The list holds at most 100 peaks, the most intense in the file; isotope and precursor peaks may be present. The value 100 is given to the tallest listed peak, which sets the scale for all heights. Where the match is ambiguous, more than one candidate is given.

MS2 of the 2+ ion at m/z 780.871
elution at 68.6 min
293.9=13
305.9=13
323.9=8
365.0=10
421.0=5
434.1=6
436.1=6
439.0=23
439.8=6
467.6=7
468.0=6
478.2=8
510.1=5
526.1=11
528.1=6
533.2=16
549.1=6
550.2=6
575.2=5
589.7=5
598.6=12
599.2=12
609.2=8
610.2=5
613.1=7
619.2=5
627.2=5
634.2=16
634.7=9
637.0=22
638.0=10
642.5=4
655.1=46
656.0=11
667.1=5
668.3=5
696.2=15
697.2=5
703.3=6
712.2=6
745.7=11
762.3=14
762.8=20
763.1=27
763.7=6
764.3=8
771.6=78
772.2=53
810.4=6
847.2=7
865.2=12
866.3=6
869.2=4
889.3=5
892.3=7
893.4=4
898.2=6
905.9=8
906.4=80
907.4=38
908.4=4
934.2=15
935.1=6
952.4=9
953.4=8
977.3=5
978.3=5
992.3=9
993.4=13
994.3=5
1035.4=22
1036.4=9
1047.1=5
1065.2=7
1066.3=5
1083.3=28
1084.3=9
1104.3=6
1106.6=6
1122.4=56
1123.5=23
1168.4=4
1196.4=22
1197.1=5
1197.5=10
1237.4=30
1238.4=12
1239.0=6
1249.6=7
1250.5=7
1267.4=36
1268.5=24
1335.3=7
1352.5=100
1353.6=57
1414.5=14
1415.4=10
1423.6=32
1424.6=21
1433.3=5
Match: HADDSEPLSMLAFK (near certain)
Chemical formula: C68H105N17O23S
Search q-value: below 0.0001
Precursor neutral mass: 1559.727 Da
Residues whose order the peaks leave open: P7-L8
Ions assigned:
mz,ion
293.9,y2
305.9,b3-18
323.9,b3
365.0,y3
421.0,b4-18
439.0,b4
439.8,b4 M+1
478.2,y4
526.1,b5
598.6,b11^2+
609.2,y5
619.2,y11^2+
627.2,a6
634.2,b12^2+
637.0,b6-18
638.0,b6-18 M+1
655.1,b6
656.0,b6 M+1
696.2,y6
697.2,y6 M+1
712.2,y13^2+
771.6,precursor-18^2+
847.2,b8-18
865.2,b8
866.3,b8 M+1
889.3,y8-17
906.4,y8
907.4,y8 M+1
934.2,b9-18
935.1,b9-18 M+1
952.4,b9
1035.4,y9
1036.4,y9 M+1
1065.2,b10-18
1066.3,b10-18 M+1
1083.3,b10
1084.3,b10 M+1
1122.4,y10
1123.5,y10 M+1
1168.4,a11
1196.4,b11
1237.4,y11
1238.4,y11 M+1
1267.4,b12
1268.5,b12 M+1
1352.5,y12
1353.6,y12 M+1
1414.5,b13
1415.4,b13 M+1
1423.6,y13
1424.6,y13 M+1

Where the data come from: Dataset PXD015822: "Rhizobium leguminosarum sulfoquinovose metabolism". Sample species: Rhizobium cf. leguminosarum. Conditions of this sample: material: whole cell lysate; treatment: sulfoquinovose. Protease: trypsin. Instrument and fragmentation method: LTQ Orbitrap Elite, CID. Fragment tolerance: 0.5 m/z.